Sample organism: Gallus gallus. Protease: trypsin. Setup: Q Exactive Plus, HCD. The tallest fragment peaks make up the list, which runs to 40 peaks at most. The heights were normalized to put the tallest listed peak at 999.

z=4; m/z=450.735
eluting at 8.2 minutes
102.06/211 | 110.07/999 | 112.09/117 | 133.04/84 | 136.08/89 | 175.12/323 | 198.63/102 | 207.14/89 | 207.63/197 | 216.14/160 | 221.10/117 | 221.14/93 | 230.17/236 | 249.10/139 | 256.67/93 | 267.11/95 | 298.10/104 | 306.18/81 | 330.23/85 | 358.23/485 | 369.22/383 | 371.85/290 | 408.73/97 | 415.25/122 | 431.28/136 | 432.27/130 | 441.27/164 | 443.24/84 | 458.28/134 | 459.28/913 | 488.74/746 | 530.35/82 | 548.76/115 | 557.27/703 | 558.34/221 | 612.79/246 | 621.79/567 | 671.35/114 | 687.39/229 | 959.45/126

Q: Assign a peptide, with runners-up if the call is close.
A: (+229.16)-QTVEHC(+57.02)QYRPPR (prob. 0.99)

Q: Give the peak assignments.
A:
m/z 102.06: imm(E)
m/z 110.07: imm(H)
m/z 112.09: imm(R-NH3)
m/z 133.04: imm(C(cam))
m/z 136.08: imm(Y)
m/z 175.12: y1+
m/z 230.17: cleaved tag
m/z 249.10: internal EH-H2O
m/z 267.11: internal EH
m/z 298.10: internal HC(+57.02)
m/z 330.23: a1+
m/z 358.23: b1+
m/z 369.22: y3+
m/z 371.85: y8+++
m/z 408.73: y6++
m/z 431.28: a2+
m/z 441.27: b2-H2O+
m/z 459.28: b2+
m/z 488.74: y7++
m/z 530.35: a3+
m/z 548.76: y8-NH3++
m/z 557.27: y8++
m/z 558.34: b3+
m/z 612.79: y9-H2O++
m/z 621.79: y9++
m/z 687.39: b4+
m/z 959.45: y7-NH3+